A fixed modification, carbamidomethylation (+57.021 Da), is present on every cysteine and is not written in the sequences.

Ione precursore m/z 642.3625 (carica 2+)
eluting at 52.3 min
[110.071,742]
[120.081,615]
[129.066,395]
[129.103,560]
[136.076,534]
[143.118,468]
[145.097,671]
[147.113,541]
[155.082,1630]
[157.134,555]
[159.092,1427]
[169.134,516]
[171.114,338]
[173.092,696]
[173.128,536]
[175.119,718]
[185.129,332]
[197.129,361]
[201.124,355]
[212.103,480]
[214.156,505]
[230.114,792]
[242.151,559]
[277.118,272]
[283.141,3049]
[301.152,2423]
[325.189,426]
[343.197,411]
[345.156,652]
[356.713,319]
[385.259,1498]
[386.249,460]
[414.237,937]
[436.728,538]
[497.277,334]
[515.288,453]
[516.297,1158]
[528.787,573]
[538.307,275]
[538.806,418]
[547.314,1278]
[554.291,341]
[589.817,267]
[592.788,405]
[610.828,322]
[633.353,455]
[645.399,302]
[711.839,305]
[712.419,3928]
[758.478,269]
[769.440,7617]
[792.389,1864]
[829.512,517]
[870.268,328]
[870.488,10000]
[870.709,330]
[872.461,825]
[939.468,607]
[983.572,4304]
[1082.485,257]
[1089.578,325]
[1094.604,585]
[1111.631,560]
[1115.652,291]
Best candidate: ATQLTGPVMPIR (very strong, 99%)
Modifications: none; Molecular formula: C56H98N16O16S; Bonds covered: 8 of 11; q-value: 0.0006; Source protein: Large ribosomal subunit protein eL13 (Rpl13, P47963); Position in protein: 147-158; Precursor neutral mass: 1282.710 Da; Cleavage: one end was not made by the enzyme; Stretches of unproven order: A1-T2, P7-V8, P10-I11
Annotated peaks:
mz,ion
870.488,y8
769.440,y7
983.572,y9
712.419,y6
283.141,b3-18
301.152,b3
155.082,b2-18
385.259,y3
547.314,y10-18(2+)
516.297,y4
414.237,b4
230.114,int(TQ)
175.119,y1
173.092,b2
145.097,a2
1094.604,y10-17
1111.631,y10
242.151,int(QL)
169.134,int(PV-28)
214.156,int(QL-28)
212.103,int(TQ-18)
633.353,prec-18(2+)
515.288,b5
325.189,int(TQL-18)
343.197,int(TQL)
197.129,int(PV)
554.291,b6-18
497.277,b5-18
356.713,y6(2+)
538.307,int(PVMPI)

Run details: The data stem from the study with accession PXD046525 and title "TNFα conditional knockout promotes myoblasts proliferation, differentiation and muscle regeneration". Organism: Mus musculus. Proteins were proteolysed with trypsin. How were the spectra acquired? On Orbitrap Exploris 480, using HCD.